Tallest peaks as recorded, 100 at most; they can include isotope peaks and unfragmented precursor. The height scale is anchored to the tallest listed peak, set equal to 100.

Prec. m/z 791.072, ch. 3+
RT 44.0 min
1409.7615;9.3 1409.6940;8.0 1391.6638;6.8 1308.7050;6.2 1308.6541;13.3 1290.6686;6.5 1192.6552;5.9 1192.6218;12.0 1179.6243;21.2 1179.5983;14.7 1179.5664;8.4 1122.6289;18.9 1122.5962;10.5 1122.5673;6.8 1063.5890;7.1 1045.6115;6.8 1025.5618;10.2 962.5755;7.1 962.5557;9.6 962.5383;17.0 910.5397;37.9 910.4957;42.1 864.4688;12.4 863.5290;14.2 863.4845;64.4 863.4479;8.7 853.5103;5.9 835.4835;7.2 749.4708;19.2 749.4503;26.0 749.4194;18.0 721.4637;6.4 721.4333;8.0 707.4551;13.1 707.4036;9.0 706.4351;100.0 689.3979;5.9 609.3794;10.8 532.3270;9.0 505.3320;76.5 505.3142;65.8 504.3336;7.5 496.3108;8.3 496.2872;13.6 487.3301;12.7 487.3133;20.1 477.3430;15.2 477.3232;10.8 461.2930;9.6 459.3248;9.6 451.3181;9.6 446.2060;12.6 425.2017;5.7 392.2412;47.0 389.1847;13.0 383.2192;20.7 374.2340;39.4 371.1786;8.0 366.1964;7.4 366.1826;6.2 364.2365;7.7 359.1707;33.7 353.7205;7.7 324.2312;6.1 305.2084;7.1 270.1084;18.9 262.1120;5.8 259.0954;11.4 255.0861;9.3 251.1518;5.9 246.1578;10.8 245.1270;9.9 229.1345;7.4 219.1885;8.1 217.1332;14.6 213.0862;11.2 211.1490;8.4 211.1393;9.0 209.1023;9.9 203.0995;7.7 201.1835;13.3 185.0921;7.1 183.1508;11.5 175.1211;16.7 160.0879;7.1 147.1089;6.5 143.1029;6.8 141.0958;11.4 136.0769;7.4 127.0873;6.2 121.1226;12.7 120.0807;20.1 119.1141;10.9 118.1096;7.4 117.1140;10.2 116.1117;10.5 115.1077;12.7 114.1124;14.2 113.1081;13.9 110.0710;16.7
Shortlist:
1. [iTRAQ8plex]-SLPFNVTEGPDGFPLIHAR [99%]
Intensity explained: 58%
Precursor neutral mass: 2370.194 Da
Stretches of unproven order: P3-F4
Peak labels: 175.1211 -> y1 +R, 246.1578 -> y2 +A, 383.2192 -> y3 +H, 496.3108 -> y4 +I, 609.3794 -> y5 +L, 706.4351 -> y6 +P, 353.7205 -> y6(2+), 853.5103 -> y7 +F, 910.5397 -> y8 +G, 1025.5618 -> y9 +D, 1122.5962 -> y10 +P, 1179.6243 -> y11 +G, 1308.6541 -> y12 +E, 1409.6940 -> y13 +T, 392.2412 -> b1 +[iTRAQ8plex]-S, 505.3320 -> b2 +L, 749.4503 -> b4 +PF, 863.4845 -> b5 +N, 962.5557 -> b6 +V, 1063.5890 -> b7 +T, 1192.6552 -> b8 +E, 229.1345 -> y2-17, 366.1826 -> y3-17, 689.3979 -> y6-17, 1290.6686 -> y12-18, 1391.6638 -> y13-18, 487.3133 -> b2-18, 1045.6115 -> b7-18, 364.2365 -> a1, 477.3430 -> a2, 721.4637 -> a4, 185.0921 -> internal PD-28, 209.1023 -> internal HA, 213.0862 -> internal PD, 217.1332 -> internal PF-28, 245.1270 -> internal PF, 251.1518 -> internal IH, 270.1084 -> internal GPD, 324.2312 -> internal PLI, 359.1707 -> internal PFN, 461.2930 -> internal PLIH, 532.3270 -> internal PLIHA, 110.0710 -> immonium H, 305.2084 -> whole tag, 113.1081 -> tag reporter, 114.1124 -> tag reporter, 115.1077 -> tag reporter, 116.1117 -> tag reporter, 117.1140 -> tag reporter, 118.1096 -> tag reporter, 119.1141 -> tag reporter, 121.1226 -> tag reporter

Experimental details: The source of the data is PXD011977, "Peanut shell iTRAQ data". Source species: Arachis hypogaea. Digestion was done with trypsin. The mass spectrometer used for acquisition was TripleTOF 5600.